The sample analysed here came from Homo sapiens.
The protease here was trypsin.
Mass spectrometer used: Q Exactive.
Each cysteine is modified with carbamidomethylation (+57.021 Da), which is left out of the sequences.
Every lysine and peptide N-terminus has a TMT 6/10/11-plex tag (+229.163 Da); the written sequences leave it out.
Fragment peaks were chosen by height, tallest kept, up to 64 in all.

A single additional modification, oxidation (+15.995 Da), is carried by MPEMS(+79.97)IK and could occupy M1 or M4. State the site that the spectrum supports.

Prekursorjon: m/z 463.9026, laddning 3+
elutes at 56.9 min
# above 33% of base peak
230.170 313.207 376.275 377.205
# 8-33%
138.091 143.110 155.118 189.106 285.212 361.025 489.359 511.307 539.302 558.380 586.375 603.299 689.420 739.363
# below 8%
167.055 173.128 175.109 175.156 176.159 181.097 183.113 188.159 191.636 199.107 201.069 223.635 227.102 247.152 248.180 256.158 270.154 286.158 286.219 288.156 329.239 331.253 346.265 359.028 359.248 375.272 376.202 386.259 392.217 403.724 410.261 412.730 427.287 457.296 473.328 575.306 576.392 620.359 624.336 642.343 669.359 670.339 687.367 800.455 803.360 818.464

When tested against b1 at 377.205 and b3 at 603.299, the placement at M1 holds and the placement at M4 does not. The site is M1, that is, M(+15.99)PEMS(+79.97)IK.

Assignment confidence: secure, 99%
Labelled peaks: intact tag 230.170 | y1-NH3 359.248 | y1 376.275 | b1 377.205 | b2-CH4SO 410.261 | y2 489.359 | b3-CH4SO 539.302 | y3-H3PO4 558.380 | a3 575.306 | b3 603.299 | b4-CH4SO 670.339 | y4-H3PO4 689.420 | b5-H3PO4 803.360 | y5-H3PO4 818.464